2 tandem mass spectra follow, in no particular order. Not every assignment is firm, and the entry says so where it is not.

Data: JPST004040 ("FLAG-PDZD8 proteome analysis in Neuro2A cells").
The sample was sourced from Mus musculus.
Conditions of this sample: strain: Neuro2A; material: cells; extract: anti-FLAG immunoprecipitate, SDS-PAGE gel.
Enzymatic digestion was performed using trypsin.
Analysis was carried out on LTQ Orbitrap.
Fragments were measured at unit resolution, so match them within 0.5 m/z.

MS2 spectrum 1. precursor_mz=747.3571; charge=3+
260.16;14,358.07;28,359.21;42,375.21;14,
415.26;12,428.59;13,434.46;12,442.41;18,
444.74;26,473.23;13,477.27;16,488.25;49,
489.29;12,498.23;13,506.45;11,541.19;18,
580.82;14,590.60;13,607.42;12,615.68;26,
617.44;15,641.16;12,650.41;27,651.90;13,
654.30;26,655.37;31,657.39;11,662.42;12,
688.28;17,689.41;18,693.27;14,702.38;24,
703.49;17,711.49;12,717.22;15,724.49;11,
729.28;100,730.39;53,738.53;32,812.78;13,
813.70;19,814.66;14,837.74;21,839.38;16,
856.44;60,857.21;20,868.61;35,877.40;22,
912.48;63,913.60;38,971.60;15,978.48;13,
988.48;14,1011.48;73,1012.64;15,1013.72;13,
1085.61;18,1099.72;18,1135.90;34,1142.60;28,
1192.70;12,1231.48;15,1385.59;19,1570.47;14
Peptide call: (+57.02)-VRSSYYVVSGNDPAAEEPSR, 0.60
Measured neutral mass: 2239.049 Da
Peak assignments:
260.16;14 ?,358.07;28 ?,359.21;42 y3,375.21;14 ?,
415.26;12 ?,428.59;13 ?,434.46;12 ?,442.41;18 ?,
444.74;26 ?,473.23;13 ?,477.27;16 ?,488.25;49 y4,
489.29;12 y4 13C,498.23;13 ?,506.45;11 b8++,541.19;18 ?,
580.82;14 ?,590.60;13 ?,607.42;12 ?,615.68;26 y12++,
617.44;15 y5,641.16;12 ?,650.41;27 b5,651.90;13 ?,
654.30;26 ?,655.37;31 ?,657.39;11 ?,662.42;12 ?,
688.28;17 y6,689.41;18 ?,693.27;14 b12++,702.38;24 ?,
703.49;17 ?,711.49;12 ?,717.22;15 ?,724.49;11 ?,
729.28;100 ?,730.39;53 ?,738.53;32 ?,812.78;13 b15++,
813.70;19 ?,814.66;14 ?,837.74;21 ?,839.38;16 y8-NH3,
856.44;60 y8,857.21;20 ?,868.61;35 ?,877.40;22 y16++ or b16++,
912.48;63 b7,913.60;38 b7 13C,971.60;15 y9,978.48;13 ?,
988.48;14 ?,1011.48;73 b8,1012.64;15 b8 13C,1013.72;13 ?,
1085.61;18 y10,1099.72;18 ?,1135.90;34 ?,1142.60;28 y11,
1192.70;12 ?,1231.48;15 ?,1385.59;19 ?,1570.47;14 ?

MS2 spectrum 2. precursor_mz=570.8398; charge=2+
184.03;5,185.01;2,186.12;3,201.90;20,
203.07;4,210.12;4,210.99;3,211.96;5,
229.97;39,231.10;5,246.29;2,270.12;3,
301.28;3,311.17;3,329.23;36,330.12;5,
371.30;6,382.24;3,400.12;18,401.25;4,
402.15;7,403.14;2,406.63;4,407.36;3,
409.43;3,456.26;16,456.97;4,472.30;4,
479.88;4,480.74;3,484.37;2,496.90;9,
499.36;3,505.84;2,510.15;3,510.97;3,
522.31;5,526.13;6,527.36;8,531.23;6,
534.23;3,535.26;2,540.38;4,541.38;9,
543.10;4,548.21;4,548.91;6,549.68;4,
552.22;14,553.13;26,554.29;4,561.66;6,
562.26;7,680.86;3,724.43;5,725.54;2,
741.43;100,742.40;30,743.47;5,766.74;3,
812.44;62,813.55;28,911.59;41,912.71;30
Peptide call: (+57.02)-TAVAPIERVK, 0.60
Measured neutral mass: 1139.665 Da
Peak assignments:
184.03;5 ?,185.01;2 ?,186.12;3 ?,201.90;20 a2,
203.07;4 ?,210.12;4 ?,210.99;3 ?,211.96;5 b2-H2O,
229.97;39 b2,231.10;5 ?,246.29;2 y2,270.12;3 ?,
301.28;3 ?,311.17;3 b3-H2O,329.23;36 b3,330.12;5 ?,
371.30;6 ?,382.24;3 b4-H2O,400.12;18 b4,401.25;4 b4 13C,
402.15;7 y3,403.14;2 y3 13C,406.63;4 ?,407.36;3 ?,
409.43;3 ?,456.26;16 y8++,456.97;4 ?,472.30;4 ?,
479.88;4 ?,480.74;3 ?,484.37;2 ?,496.90;9 b5,
499.36;3 ?,505.84;2 ?,510.15;3 ?,510.97;3 ?,
522.31;5 ?,526.13;6 ?,527.36;8 ?,531.23;6 y4,
534.23;3 ?,535.26;2 ?,540.38;4 ?,541.38;9 ?,
543.10;4 ?,548.21;4 ?,548.91;6 ?,549.68;4 ?,
552.22;14 ?,553.13;26 ?,554.29;4 ?,561.66;6 ?,
562.26;7 ?,680.86;3 ?,724.43;5 y6-NH3,725.54;2 y6-NH3 13C,
741.43;100 y6,742.40;30 y6 13C,743.47;5 ?,766.74;3 ?,
812.44;62 y7,813.55;28 y7 13C,911.59;41 y8,912.71;30 y8 13C